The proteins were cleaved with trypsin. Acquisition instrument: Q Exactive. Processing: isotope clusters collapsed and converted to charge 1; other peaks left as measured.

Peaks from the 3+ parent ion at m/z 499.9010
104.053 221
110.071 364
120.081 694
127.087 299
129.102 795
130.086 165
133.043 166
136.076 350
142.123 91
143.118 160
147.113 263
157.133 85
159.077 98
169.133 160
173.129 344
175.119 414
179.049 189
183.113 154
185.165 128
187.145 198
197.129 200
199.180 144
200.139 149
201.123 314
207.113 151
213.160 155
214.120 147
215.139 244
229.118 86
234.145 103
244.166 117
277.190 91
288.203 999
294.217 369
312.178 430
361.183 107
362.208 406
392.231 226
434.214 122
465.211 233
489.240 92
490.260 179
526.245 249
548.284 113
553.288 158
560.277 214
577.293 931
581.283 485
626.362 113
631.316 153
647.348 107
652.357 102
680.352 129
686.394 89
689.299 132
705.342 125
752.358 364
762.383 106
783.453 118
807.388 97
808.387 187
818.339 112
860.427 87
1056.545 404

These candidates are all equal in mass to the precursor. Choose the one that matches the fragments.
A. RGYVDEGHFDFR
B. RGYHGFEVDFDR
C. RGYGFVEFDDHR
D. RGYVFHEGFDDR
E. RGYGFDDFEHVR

It's C: RGYGFVEFDDHR.

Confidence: firm, 99%
Ion assignments: 175.12 y(1) | 312.18 y(2) | 689.30 y(5) | 818.34 y(6) | 434.21 b(4) | 581.28 b(5) | 680.35 b(6) | 553.29 a(5) | 652.36 a(6) | 110.07 imm H | 120.08 imm F | 136.08 imm Y